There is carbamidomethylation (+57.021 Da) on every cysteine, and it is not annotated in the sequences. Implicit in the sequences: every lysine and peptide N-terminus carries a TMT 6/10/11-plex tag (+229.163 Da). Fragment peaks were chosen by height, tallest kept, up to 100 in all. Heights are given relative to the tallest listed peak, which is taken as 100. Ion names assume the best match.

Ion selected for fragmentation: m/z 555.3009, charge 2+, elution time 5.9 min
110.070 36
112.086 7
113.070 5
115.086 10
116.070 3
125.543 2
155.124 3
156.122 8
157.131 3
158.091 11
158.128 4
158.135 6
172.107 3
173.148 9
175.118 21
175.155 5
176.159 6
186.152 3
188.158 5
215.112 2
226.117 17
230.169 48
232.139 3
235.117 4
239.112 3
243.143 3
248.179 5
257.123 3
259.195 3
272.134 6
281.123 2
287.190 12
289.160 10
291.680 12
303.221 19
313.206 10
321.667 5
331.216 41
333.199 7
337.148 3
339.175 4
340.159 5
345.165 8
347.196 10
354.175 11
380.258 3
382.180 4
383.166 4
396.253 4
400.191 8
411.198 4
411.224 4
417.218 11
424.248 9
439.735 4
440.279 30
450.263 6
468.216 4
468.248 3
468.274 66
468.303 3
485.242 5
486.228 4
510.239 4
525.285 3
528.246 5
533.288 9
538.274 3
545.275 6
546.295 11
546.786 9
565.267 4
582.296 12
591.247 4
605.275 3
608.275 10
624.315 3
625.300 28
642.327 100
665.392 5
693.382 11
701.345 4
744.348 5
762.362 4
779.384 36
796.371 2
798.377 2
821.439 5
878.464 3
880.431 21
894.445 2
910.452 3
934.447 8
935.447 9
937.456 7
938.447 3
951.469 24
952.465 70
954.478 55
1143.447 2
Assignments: Imm-H = 110.070 | Imm-R-NH3 = 112.086 | y1-NH3 = 158.091 | y1 = 175.118 | y2-NH3 = 215.112 | int. PQ = 226.117 | tag ion = 230.169 | y2 = 232.139 | int. HP = 235.117 | int. QQ = 257.123 | y3-NH3 = 272.134 | y3 = 289.160 | a1 = 303.221 | y6(2+) = 321.667 | b1 = 331.216 | b4(2+) = 347.196 | int. PQQ = 354.175 | y4-NH3 = 400.191 | int. PQQG = 411.198 | b5(2+) = 411.224 | y4 = 417.218 | b6(2+) = 439.735 | a2 = 440.279 | b2-H2O = 450.263 | int. PQQGG = 468.216 | b7(2+) = 468.248 | b2 = 468.274 | y5-NH3 = 528.246 | y5 = 545.275 | prec-H2O(2+) = 546.295 | prec-NH3(2+) = 546.786 | y6-NH3 = 625.300 | y6 = 642.327 | a4 = 665.392 | b4 = 693.382 | y7-NH3 = 762.362 | y7 = 779.384 | b5 = 821.439 | b6 = 878.464
Peptide call: THPQQGGR - 99%
PTMs: only the fixed ones
Intensity explained: 57%
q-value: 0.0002
Observed mass: 1108.587 Da
Residues the ladder does not order: none

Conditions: Proteolytic enzyme: trypsin. Ion dissociation was performed by HCD.